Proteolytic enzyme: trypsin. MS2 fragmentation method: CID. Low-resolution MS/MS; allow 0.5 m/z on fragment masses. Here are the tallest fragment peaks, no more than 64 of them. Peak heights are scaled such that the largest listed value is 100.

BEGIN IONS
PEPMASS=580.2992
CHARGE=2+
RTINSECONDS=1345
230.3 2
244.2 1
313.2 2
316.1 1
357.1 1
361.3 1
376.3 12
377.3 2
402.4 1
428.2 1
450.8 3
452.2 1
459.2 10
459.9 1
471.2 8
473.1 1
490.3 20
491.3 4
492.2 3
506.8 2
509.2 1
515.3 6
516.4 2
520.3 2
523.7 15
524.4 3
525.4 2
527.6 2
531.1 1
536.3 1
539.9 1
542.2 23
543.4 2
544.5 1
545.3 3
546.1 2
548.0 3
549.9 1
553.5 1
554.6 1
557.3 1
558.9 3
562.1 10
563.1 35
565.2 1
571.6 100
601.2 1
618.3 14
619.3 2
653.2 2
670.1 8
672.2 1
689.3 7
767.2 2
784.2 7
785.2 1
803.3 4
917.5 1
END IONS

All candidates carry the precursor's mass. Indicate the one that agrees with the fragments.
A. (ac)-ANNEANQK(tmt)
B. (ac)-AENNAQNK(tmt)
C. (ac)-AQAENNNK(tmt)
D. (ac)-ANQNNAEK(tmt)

B = (ac)-AENNAQNK(tmt).

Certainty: 0.99
Marked peaks: 571.6: parent-H2O(2+) | 542.2: b5 | 490.3: y2 | 523.7: y7(2+) | 618.3: y3 | 376.3: y1 | 459.2: y6(2+) | 670.1: b6 | 471.2: b4 | 689.3: y4 | 784.2: b7 | 803.3: y5 | 491.3: y2 isotope | 377.3: y1 isotope | 543.4: b5 isotope | 619.3: y3 isotope | 785.2: b7 isotope